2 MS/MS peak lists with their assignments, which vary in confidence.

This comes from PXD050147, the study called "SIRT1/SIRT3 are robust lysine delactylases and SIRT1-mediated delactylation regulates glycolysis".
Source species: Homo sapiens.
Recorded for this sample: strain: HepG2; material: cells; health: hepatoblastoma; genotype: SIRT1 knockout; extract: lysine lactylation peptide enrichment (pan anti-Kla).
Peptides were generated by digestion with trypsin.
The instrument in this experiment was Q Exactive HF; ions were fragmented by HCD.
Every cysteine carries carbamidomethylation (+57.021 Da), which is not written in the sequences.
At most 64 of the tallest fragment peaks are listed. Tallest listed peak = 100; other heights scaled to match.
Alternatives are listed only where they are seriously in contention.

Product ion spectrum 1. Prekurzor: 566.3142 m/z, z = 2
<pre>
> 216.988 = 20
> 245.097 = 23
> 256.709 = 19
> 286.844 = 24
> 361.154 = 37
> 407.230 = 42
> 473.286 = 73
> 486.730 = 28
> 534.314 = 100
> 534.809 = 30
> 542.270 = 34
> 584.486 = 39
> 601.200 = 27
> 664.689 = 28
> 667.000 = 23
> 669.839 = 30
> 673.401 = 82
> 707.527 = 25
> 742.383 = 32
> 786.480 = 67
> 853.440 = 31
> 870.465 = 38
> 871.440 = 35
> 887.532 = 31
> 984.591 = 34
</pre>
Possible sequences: {"M[+15.9949]PTLK[+72.0211]ANIR": "75%"}
Neutral mass: 1130.614 Da
Identified fragments: 245.097 (b2), 473.286 (y4), 534.314 (parent-64^2), 673.401 (y5), 786.480 (y6), 887.532 (y7), 984.591 (y8)

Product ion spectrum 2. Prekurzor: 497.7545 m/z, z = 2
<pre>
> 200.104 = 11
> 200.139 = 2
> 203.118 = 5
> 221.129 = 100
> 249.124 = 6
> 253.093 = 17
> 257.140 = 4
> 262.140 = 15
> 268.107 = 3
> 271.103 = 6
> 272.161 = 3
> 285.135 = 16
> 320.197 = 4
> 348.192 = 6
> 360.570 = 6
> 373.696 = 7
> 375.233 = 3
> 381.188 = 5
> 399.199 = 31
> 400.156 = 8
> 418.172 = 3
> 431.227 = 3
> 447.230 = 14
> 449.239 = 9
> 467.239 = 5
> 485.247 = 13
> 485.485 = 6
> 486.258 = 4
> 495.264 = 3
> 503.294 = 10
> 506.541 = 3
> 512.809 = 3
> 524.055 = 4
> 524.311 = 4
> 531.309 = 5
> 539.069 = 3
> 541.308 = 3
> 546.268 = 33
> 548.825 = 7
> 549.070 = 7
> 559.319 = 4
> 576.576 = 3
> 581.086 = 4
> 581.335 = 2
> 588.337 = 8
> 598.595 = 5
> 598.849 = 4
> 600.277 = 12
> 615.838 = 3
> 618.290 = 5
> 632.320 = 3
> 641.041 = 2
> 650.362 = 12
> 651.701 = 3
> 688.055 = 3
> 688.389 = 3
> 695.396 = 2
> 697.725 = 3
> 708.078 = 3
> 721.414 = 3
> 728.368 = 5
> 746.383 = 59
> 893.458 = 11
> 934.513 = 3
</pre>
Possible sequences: {"TFK[+72.0211]FHDK": "90%"}
Theoretical neutral mass: 993.4920 Da; Neutral mass: 993.494 Da; Order not fixed by the main ion series: D6-K7
Identified fragments: 221.129 (a2), 249.124 (b2), 253.093 (int. HD), 257.140 (int. FH-28), 262.140 (y2), 285.135 (int. FH), 320.197 (int. FK[+72.0211]-28), 348.192 (int. FK[+72.0211]), 373.696 (y5^2), 381.188 (y3-18), 399.199 (y3), 431.227 (b3-18), 447.230 (y6^2), 449.239 (b3), 495.264 (int. FK[+72.0211]F), 546.268 (y4), 600.277 (int. K[+72.0211]FHD), 632.320 (int. FK[+72.0211]FH), 728.368 (y5-18), 746.383 (y5), 893.458 (y6)